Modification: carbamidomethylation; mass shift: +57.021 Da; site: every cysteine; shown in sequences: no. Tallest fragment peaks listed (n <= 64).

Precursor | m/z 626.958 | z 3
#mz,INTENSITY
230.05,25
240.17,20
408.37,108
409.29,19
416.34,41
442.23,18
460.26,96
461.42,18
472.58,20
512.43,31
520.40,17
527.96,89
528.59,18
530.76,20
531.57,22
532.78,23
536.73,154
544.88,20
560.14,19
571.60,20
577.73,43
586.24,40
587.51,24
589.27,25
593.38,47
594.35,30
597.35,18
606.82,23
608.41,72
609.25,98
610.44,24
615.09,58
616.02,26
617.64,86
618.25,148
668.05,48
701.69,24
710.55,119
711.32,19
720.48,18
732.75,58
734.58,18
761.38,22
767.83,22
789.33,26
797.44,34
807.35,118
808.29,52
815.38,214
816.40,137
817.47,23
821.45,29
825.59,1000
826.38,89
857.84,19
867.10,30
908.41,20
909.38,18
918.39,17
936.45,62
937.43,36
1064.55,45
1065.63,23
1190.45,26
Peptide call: TKGEEFDEKPEEPSEK
Posterior probability: 99%
Modified residues: none
Monoisotopic mass: 1877.8531 Da
Protein match: RanBD1 domain-containing protein (KP509_30G048500, A0A8T2R4B6)
Residues: 196-211
Organism: Ceratopteris richardii
Neutral mass: 1877.852 Da
Order not fixed by the main ion series: T1-K2, G3-E4, F6-D7, P10-E11, P13-E15
Matched peaks:
825.59 y14 2+
815.38 y7
536.73 y9 2+
816.40 y7 M+1
710.55 b12 2+
807.35 b7
408.37 y7 2+
460.26 y4
527.96 y9-H2O 2+
936.45 b8
808.29 b7 M+1
668.05 y11 2+
1064.55 b9
416.34 b4
937.43 b8 M+1
867.10 b15 2+
789.33 b7-H2O
589.27 y5
230.05 b2
1065.63 b9 M+1
532.78 b9 2+
461.42 y4 M+1

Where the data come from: The biological source of the sample is Ceratopteris richardii. The sample: run type: fraction series; material: frond extract; extract: native extract, size exclusion chromatography. Digestion of the proteins employed trypsin. The mass spectrometer used for acquisition was Orbitrap Fusion. Fragment masses are of low resolution, good to about 0.5 m/z.